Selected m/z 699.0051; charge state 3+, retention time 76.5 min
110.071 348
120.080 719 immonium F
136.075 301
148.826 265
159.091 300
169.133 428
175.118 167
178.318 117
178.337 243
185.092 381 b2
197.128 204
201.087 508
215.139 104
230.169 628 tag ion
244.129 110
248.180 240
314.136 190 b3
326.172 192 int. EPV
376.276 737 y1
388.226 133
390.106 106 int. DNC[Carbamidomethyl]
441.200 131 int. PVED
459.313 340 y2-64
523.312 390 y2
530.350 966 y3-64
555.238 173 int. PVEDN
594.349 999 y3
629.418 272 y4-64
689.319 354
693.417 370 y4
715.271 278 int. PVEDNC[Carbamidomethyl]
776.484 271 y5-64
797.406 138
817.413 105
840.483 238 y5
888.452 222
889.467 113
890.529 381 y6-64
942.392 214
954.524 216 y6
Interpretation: [Acetyl]-AAEPVEDNC[Carbamidomethyl]INFVAM[Oxidation]K[TMT6plex] (99%)
Chemical formula: C87[13C]4H144N21[15N]O30S2
Theoretical neutral mass: 2093.9965 Da
Mass error: -1.4 ppm
Bonds covered: 8 of 15
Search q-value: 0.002
Neutral mass: 2093.993 Da

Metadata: The biological source of the sample is Homo sapiens. Recorded for this sample: material: cultured cells. Cleaved with trypsin. How were the spectra acquired? On Orbitrap Fusion Lumos, using HCD.